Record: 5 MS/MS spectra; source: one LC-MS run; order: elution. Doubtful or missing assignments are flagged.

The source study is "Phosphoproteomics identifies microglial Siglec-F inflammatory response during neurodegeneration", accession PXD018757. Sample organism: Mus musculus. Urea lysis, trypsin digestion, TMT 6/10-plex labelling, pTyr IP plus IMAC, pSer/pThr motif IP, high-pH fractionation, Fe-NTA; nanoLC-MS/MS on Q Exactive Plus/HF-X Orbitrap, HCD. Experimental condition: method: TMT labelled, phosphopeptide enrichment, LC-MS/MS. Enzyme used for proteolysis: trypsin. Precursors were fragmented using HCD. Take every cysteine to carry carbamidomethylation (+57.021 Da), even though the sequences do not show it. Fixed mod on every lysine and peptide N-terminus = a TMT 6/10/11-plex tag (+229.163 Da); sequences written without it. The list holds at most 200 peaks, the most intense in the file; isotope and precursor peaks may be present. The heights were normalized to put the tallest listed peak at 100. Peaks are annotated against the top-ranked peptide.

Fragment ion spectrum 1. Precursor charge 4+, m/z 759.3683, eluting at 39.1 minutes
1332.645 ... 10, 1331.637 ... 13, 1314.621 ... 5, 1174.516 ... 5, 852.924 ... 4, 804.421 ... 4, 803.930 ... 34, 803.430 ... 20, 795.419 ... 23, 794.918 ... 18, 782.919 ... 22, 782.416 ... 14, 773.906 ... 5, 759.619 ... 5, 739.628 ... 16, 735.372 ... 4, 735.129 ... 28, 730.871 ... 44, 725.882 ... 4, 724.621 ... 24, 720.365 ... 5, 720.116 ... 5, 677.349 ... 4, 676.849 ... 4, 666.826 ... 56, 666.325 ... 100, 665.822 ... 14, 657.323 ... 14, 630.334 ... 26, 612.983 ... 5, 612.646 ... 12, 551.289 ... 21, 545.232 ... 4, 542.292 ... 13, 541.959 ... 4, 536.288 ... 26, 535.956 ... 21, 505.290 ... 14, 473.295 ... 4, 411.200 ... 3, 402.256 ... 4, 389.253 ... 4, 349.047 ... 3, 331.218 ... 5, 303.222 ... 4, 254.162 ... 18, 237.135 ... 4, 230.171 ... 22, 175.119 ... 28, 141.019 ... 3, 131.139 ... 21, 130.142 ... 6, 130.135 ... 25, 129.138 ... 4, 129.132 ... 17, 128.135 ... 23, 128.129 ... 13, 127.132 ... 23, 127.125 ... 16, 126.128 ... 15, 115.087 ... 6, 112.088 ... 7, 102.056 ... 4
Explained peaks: 102.056 -> immonium E; 112.088 -> immonium R-NH3; 126.128 -> tag reporter; 127.125 -> tag reporter; 127.132 -> tag reporter; 128.129 -> tag reporter; 128.135 -> tag reporter; 129.132 -> tag reporter; 129.138 -> tag reporter; 130.135 -> tag reporter; 130.142 -> tag reporter; 131.139 -> tag reporter; 175.119 -> y1+; 230.171 -> tag ion; 303.222 -> a1+; 331.218 -> b1+; 389.253 -> y3+; 402.256 -> b2+; 473.295 -> b3+; 542.292 -> y10-H2O++; 551.289 -> y10++; 657.323 -> b11-H2O++; 666.325 -> b11++; 666.826 -> b11++ isotope; 676.849 -> y13-H3PO4++; 677.349 -> y13-H3PO4++ isotope; 803.430 -> y6+; 1314.621 -> b11-NH3+; 1331.637 -> b11+; 1332.645 -> b11+ isotope
Assignment: TAAGQEESGRDPRPAT[Phospho]PSGGREETLR, likely or TAAGQEESGRDPRPATPS[Phospho]GGREETLR, unlikely
Protein's organism: Mus musculus

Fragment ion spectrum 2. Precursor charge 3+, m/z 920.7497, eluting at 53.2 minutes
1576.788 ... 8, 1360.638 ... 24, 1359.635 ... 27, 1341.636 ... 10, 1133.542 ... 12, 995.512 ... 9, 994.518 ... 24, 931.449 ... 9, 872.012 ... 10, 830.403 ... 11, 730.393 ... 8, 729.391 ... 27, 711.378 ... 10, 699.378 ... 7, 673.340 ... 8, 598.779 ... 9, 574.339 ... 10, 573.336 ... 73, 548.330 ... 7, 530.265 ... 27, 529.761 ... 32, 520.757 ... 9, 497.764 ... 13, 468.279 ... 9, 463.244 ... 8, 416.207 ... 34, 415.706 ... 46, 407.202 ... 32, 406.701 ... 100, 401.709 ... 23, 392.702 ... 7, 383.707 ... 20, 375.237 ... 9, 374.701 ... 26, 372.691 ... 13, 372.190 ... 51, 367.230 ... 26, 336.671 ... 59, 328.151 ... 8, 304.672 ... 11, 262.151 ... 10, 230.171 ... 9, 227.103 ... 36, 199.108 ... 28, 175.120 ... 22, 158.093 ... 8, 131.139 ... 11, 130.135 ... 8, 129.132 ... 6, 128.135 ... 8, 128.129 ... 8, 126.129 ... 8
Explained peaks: 126.129 -> tag reporter; 128.129 -> tag reporter; 128.135 -> tag reporter; 129.132 -> tag reporter; 130.135 -> tag reporter; 131.139 -> tag reporter; 158.093 -> y1-NH3+; 175.120 -> y1+; 199.108 -> int PT; 227.103 -> int PE; 230.171 -> tag ion; 262.151 -> y2+; 328.151 -> int PET; 336.671 -> b4++; 367.230 -> b1+; 372.190 -> b5++; 372.691 -> b5++ isotope; 375.237 -> y3+; 406.701 -> b6-H2O++; 407.202 -> b6-H2O++ isotope; 415.706 -> b6++; 416.207 -> b6++ isotope; 463.244 -> b7-H2O++; 468.279 -> b2+; 520.757 -> b8-H2O++; 529.761 -> b8++; 530.265 -> b8++ isotope; 573.336 -> y5+; 574.339 -> y5+ isotope; 729.391 -> y7-H3PO4+; 730.393 -> y7-H3PO4+ isotope; 830.403 -> b6+; 931.449 -> y9-H3PO4+; 994.518 -> b8-CH4SO+; 1133.542 -> y11-H3PO4+; 1359.635 -> y13-H3PO4+; 1360.638 -> y13-H3PO4+ isotope
Assignment: HTGM[Oxidation]ASIDSSAPETTSDSS[Phospho]PTLSR, likely or HTGM[Oxidation]ASIDSSAPETTSDS[Phospho]SPTLSR, unlikely
Protein's organism: Mus musculus

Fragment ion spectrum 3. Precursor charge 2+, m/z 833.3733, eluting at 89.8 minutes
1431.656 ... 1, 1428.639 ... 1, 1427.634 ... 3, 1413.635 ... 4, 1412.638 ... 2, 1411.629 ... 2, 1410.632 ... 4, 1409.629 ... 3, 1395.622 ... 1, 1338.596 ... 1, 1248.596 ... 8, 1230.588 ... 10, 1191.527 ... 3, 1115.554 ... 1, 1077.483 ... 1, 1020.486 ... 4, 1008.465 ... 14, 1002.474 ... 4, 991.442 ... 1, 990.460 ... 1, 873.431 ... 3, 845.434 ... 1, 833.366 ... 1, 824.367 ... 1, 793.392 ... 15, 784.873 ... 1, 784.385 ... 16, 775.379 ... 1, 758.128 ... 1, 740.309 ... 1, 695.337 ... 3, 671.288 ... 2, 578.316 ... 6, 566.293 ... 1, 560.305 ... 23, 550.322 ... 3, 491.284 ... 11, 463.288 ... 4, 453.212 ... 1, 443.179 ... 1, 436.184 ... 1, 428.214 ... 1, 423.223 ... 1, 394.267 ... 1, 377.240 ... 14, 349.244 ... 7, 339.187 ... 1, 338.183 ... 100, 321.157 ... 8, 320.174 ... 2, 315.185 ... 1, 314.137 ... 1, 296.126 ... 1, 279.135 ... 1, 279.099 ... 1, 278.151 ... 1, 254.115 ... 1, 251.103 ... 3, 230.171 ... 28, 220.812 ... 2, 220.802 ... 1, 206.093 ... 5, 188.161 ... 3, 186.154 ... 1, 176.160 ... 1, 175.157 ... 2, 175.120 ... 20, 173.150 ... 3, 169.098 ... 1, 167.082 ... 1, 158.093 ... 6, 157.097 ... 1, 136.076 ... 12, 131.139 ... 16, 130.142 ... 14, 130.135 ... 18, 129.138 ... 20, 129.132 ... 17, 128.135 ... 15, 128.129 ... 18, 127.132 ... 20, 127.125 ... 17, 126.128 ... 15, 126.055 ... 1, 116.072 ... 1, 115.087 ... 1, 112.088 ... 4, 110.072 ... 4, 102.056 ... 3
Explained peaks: 102.056 -> immonium E; 112.088 -> immonium R-NH3; 126.128 -> tag reporter; 127.125 -> tag reporter; 127.132 -> tag reporter; 128.129 -> tag reporter; 128.135 -> tag reporter; 129.132 -> tag reporter; 129.138 -> tag reporter; 130.135 -> tag reporter; 130.142 -> tag reporter; 131.139 -> tag reporter; 136.076 -> immonium Y; 158.093 -> y1-NH3+; 175.120 -> y1+; 230.171 -> tag ion; 251.103 -> int DY-CO; 279.099 -> int DY; 296.126 -> int PSE-H2O; 314.137 -> int PSE; 320.174 -> y2-H2O+; 321.157 -> y2-NH3+; 338.183 -> y2+; 339.187 -> y2+ isotope; 349.244 -> a1+; 377.240 -> b1+; 436.184 -> y3-NH3+; 443.179 -> int PSEE; 453.212 -> y3+; 463.288 -> a2+; 491.284 -> b2+; 560.305 -> b3-H3PO4+; 566.293 -> y4+; 671.288 -> int PSEELD; 695.337 -> y5+; 784.385 -> precursor-H3PO4++; 873.431 -> b6-H3PO4+; 990.460 -> y8-H2O+; 991.442 -> y8-NH3+; 1002.474 -> b7-H3PO4+; 1008.465 -> y8+; 1077.483 -> y9-H3PO4+; 1115.554 -> b8-H3PO4+; 1191.527 -> y10-H3PO4+; 1230.588 -> b9-H3PO4+
Assignment: FNS[Phospho]PSEELDYR, confident
PTMs: phosphorylation on S3 | Protein's organism: Mus musculus

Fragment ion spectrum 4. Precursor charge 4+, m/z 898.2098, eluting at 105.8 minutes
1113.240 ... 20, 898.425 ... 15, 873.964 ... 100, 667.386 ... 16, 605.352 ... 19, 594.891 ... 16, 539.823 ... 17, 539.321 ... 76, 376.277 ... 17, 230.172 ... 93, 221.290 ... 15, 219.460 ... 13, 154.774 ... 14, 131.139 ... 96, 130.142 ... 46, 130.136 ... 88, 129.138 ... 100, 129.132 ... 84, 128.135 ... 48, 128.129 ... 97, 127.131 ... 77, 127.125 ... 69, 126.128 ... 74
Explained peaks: 126.128 -> tag reporter; 127.125 -> tag reporter; 127.131 -> tag reporter; 128.129 -> tag reporter; 128.135 -> tag reporter; 129.132 -> tag reporter; 129.138 -> tag reporter; 130.136 -> tag reporter; 130.142 -> tag reporter; 131.139 -> tag reporter; 230.172 -> tag ion; 376.277 -> y1+; 539.321 -> b5++; 539.823 -> b5++ isotope; 594.891 -> y7++; 605.352 -> b3+; 667.386 -> b7++
Assignment: FIDKDQQPSGS[Phospho]EGEDDDAEAALKK, unlikely or FIDKDQQPS[Phospho]GSEGEDDDAEAALKK, unlikely

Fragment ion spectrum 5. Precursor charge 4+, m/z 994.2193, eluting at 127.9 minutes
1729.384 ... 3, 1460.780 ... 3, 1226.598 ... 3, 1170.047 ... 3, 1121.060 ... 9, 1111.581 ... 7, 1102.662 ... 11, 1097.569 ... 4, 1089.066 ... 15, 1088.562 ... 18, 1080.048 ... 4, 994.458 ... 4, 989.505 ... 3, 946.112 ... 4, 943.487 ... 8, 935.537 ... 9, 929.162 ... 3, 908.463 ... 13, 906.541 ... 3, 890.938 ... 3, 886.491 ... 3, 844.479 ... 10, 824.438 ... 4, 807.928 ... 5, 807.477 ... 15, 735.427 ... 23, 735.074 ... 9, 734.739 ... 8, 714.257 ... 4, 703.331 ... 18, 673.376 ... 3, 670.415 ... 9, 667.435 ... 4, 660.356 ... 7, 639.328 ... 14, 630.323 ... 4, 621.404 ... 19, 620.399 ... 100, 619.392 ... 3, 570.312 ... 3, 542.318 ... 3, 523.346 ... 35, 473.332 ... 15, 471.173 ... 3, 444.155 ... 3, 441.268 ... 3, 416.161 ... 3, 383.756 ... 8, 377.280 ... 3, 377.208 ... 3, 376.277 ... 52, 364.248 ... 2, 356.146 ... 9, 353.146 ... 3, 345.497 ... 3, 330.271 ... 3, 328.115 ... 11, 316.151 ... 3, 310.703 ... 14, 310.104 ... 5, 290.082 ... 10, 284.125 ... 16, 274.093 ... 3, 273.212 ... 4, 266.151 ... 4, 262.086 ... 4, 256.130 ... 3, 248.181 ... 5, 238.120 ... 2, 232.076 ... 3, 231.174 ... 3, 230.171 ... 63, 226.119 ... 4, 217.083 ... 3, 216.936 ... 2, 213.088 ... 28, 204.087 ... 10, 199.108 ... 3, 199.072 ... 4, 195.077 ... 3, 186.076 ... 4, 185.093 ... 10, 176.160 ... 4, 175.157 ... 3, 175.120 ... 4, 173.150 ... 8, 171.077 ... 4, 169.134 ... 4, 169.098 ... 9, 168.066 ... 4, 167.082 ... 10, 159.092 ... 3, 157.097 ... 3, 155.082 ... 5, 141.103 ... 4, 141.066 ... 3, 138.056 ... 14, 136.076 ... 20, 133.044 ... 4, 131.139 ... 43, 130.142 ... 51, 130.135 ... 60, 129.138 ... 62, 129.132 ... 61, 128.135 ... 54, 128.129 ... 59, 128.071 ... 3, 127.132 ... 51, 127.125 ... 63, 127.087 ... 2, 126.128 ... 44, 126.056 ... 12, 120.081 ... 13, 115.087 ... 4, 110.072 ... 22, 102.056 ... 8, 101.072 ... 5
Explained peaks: 101.072 -> immonium Q; 102.056 -> immonium E; 120.081 -> immonium F; 126.128 -> tag reporter; 127.125 -> tag reporter; 127.132 -> tag reporter; 128.129 -> tag reporter; 128.135 -> tag reporter; 129.132 -> tag reporter; 129.138 -> tag reporter; 130.135 -> tag reporter; 130.142 -> tag reporter; 131.139 -> tag reporter; 133.044 -> immonium C(cam); 136.076 -> immonium Y; 230.171 -> tag ion; 231.174 -> tag ion isotope; 284.125 -> int PDA; 310.703 -> y3++; 316.151 -> int SLD; 328.115 -> int DPD; 376.277 -> y1+; 377.208 -> b1+; 377.280 -> y1+ isotope; 441.268 -> b2-CH4SO+; 444.155 -> int PDAC; 523.346 -> y2+; 570.312 -> b3-CH4SO+; 620.399 -> y3+; 621.404 -> y3+ isotope; 703.331 -> b4-H3PO4+; 735.427 -> y4+; 890.938 -> b11-H2O++; 935.537 -> y6+; 989.505 -> b13-H3PO4++; 1226.598 -> b17-H3PO4++
Assignment: M[Oxidation]QES[Phospho]PKLSQQSYNFDPDACEESLDPFK, likely or M[Oxidation]QESPKLSQQS[Phospho]YNFDPDACEESLDPFK, unlikely or M[Oxidation]QESPKLS[Phospho]QQSYNFDPDACEESLDPFK, unlikely
Protein's organism: Mus musculus